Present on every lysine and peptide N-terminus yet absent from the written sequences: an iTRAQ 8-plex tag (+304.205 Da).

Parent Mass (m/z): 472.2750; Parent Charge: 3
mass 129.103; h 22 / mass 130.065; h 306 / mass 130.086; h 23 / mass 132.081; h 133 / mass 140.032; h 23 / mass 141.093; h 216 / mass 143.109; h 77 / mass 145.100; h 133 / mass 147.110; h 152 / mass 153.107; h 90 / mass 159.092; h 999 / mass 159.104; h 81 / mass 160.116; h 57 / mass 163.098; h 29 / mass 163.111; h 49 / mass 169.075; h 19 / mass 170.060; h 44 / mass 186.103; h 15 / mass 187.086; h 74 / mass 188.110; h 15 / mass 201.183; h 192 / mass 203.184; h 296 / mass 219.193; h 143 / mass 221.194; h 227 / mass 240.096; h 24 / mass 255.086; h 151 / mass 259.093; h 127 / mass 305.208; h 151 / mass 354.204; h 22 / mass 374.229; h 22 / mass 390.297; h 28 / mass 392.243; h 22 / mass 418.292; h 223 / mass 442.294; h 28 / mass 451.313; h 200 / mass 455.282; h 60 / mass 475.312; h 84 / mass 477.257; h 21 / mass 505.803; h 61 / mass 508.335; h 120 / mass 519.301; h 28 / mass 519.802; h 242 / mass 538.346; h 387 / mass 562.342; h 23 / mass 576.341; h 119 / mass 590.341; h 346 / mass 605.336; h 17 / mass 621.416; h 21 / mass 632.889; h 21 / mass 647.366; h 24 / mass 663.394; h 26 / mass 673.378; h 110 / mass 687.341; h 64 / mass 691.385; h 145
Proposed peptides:
- IGDTWSK [98%]
PTMs: only the fixed ones
Molecular formula: C50[13C]14H103N15[15N]2O18
Intensity explained: 43%
Bond coverage: 6 of 6
Neutral mass: 1413.803 Da
Fragment annotation: 159.092 Imm-W, 538.346 y2, 590.341 b3, 418.292 b1, 451.313 y1, 305.208 cleaved tag, 691.385 b4, 673.378 b4-H2O, 475.312 b2, 390.297 a1, 663.394 a4, 562.342 a3, 354.204 y3-NH3(2+)

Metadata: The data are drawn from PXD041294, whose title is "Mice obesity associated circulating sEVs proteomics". Recorded for this sample: organism: Mus musculus; strain: C57BL/6; material: circulating small extracellular vesicles from blood; extract: ultracentrifugation-purified small extracellular vesicles, tryptic peptides; diet: control diet and high fat diet samples mixed (iTRAQ). Peptides were generated by digestion with trypsin. Mass spectrometer used: Q Exactive.